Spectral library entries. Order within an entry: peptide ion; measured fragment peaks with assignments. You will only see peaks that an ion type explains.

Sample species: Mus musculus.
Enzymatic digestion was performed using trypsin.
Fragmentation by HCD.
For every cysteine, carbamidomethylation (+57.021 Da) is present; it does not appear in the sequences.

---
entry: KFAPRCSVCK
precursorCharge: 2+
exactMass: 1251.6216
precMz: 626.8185
mzs: [101.108,112.087,120.081,129.102,130.086,133.043,147.113,248.175,258.160,259.144,276.171,289.133,290.117,307.143,329.197,330.182,347.208,473.750,489.236,553.764,562.771,600.289,618.305,819.428,829.412,830.399,847.423,889.396,906.428,918.497,946.490,959.456,960.434,977.464,1078.526,1106.516,1107.507,1124.534]
intensities: [0.10,0.02,0.08,1.00,0.18,0.08,0.24,0.02,0.07,0.06,0.06,0.09,0.07,0.31,0.05,0.03,0.05,0.02,0.03,0.03,0.06,0.02,0.07,0.07,0.02,0.05,0.06,0.10,0.27,0.35,0.14,0.02,0.07,0.35,0.03,0.03,0.08,0.37]
annotation: ["a1","R-NH3 immonium","F immonium","y1-H2O","y1-NH3","C(cam) immonium","y1","a2","b2-H2O","b2-NH3","b2","y2-H2O","y2-NH3","y2","b3-H2O","b3-NH3","b3","b8 2+","y8 2+","b9 2+","y9 2+","int PRCSV","p-NH3 2+","a7","b7-H2O","b7-NH3","b7","y7-NH3","y7","a8","b8","y8-H2O","y8-NH3","y8","a9","b9","y9-NH3","y9"]
Match probability: 0.99

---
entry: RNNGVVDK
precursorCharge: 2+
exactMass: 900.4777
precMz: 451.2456
mzs: [101.108,112.087,129.102,130.086,147.113,221.611,244.129,245.113,254.125,262.139,271.152,361.207,385.195,414.220,425.188,442.215,513.289,524.257,541.283,612.357,640.352,738.351,755.378]
intensities: [0.05,0.02,1.00,0.35,0.36,0.07,0.05,0.05,0.02,0.24,0.02,0.05,0.04,0.03,0.03,0.27,0.29,0.05,0.41,0.33,0.18,0.06,0.25]
annotation: ["K immonium","R-NH3 immonium","y1-H2O","y1-NH3","y1","b4 2+","y2-H2O","y2-NH3","b2-NH3","y2","b2","y3","b3","a4","b4-NH3","b4","a5","b5-NH3","b5","a6","b6","b7-NH3","b7"]
Match probability: 0.99

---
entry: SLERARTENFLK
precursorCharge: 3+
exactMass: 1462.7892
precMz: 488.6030
mzs: [101.108,102.055,112.087,120.081,129.102,130.086,147.113,173.128,201.123,242.186,260.197,357.206,472.251,480.768,486.265,520.760,529.272,594.299,602.807,623.830,659.348,696.377,926.469,1040.511,1057.534,1187.586]
intensities: [0.02,0.05,0.02,0.60,0.44,0.46,0.35,0.27,0.07,0.02,0.06,0.03,0.23,0.03,0.02,0.05,1.00,0.02,0.37,0.06,0.10,0.02,0.04,0.06,0.02,0.02]
annotation: ["K immonium","E immonium","R-NH3 immonium","F immonium","y1-H2O","y1-NH3","y1","a2","b2","y2-H2O","y2","b6 2+","b8 2+","y8-H2O 2+","b4","b9-NH3 2+","b9 2+","b10-NH3 2+","b10 2+","y10-NH3 2+","b11 2+","b6-NH3","b8-NH3","b9-NH3","b9","b10-NH3"]
Match probability: 0.99

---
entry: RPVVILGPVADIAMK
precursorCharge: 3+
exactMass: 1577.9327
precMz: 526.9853
mzs: [104.053,112.087,127.087,129.102,130.086,143.118,147.113,155.082,169.134,171.113,185.129,197.129,201.123,229.118,237.134,254.150,268.165,278.153,286.140,296.197,300.155,349.190,353.230,368.247,371.192,383.193,422.733,424.303,452.298,462.274,496.277,537.387,565.382,577.301,648.338,650.471,678.467,707.491,735.487,747.407,844.459,901.479]
intensities: [0.08,0.03,0.22,0.33,0.15,0.09,0.29,0.27,0.44,0.03,0.03,0.20,0.06,0.06,0.05,0.07,0.07,0.25,0.06,0.03,0.20,0.21,0.11,0.05,0.16,0.20,0.14,0.25,0.65,0.24,0.03,0.46,1.00,0.09,0.48,0.22,0.17,0.14,0.56,0.30,0.13,0.14]
annotation: ["M immonium","R-NH3 immonium","int GP-CO","y1-H2O","y1-NH3","int LG-CO","y1","int GP","int PV-CO","int LG","int IA","int PV","int DI-CO","int DI","b2-NH3","int GPV","int LGP","y2","int VAD","int PVV","int ADI","y3","b3","b7 2+","int ADIA","int PVAD","y8 2+","a4","b4","y4","int PVADI","a5","b5","y5","y6","a6","b6","a7","b7","y7","y8","y9"]
Match probability: 0.99

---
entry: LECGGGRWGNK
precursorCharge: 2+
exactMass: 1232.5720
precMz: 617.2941
mzs: [102.056,129.103,130.087,133.043,147.113,159.092,190.065,215.139,218.060,243.134,244.129,261.156,272.070,275.081,290.080,318.178,328.173,403.165,416.215,487.717,496.230,504.257,551.747,560.752,717.379,730.331,757.377,774.402,814.397,831.423,973.441,974.429,991.454,1087.475,1102.486,1120.498]
intensities: [0.15,0.37,0.17,0.52,0.19,0.04,0.04,1.00,0.07,0.37,0.05,0.07,0.05,0.04,0.04,0.08,0.04,0.04,0.06,0.16,0.47,0.08,0.19,0.08,0.07,0.05,0.06,0.20,0.16,0.78,0.08,0.19,0.80,0.05,0.04,0.10]
annotation: ["E immonium","y1-H2O","y1-NH3","C(cam) immonium","y1","W immonium","int CG-CO","a2","int CG","b2","y2-NH3","y2","int EC-H2O","int CGG","int EC","y3","int GGGR","b3","y8 2+","y9-NH3 2+","y9 2+","y4","y10-H2O 2+","y10 2+","y6","b7","y7-NH3","y7","y8-NH3","y8","b9","y9-NH3","y9","b10","y10-H2O","y10"]
Match probability: 0.99